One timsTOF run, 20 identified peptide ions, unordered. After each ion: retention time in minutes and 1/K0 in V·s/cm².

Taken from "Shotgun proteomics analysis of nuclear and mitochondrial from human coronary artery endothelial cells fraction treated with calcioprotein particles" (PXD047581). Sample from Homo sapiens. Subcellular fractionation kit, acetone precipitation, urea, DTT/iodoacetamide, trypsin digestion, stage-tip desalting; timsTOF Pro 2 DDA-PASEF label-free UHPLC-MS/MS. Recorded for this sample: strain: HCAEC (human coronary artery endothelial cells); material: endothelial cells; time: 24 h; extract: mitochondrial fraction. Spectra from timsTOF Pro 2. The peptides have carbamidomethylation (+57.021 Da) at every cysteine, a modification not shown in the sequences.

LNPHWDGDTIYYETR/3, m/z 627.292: 26.3 min, 1/K0 0.829
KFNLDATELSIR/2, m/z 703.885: 29.7 min, 1/K0 0.974
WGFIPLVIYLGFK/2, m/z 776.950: 54.4 min, 1/K0 1.018
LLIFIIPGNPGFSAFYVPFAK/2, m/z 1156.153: 54.3 min, 1/K0 1.294
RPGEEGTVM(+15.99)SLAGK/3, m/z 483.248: 10.4 min, 1/K0 0.706
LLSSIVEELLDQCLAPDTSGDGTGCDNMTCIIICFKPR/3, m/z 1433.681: 53.0 min, 1/K0 1.237
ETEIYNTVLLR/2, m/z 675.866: 33.1 min, 1/K0 0.945
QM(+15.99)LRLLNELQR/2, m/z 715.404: 29.3 min, 1/K0 0.988
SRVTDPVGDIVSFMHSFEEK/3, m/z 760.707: 49.0 min, 1/K0 0.978
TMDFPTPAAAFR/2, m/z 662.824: 36.7 min, 1/K0 0.922
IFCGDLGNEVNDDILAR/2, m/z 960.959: 38.8 min, 1/K0 1.117
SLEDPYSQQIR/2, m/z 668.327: 19.4 min, 1/K0 0.945
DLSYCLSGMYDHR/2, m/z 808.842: 28.3 min, 1/K0 1.049
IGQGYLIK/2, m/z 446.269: 17.9 min, 1/K0 0.787
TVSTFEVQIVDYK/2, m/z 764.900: 35.6 min, 1/K0 0.990
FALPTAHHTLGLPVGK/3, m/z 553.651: 29.0 min, 1/K0 0.922
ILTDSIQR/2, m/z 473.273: 14.8 min, 1/K0 0.810
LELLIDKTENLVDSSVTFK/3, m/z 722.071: 44.8 min, 1/K0 0.963
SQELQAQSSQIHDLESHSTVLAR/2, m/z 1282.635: 25.6 min, 1/K0 1.314
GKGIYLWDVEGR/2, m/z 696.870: 29.3 min, 1/K0 0.965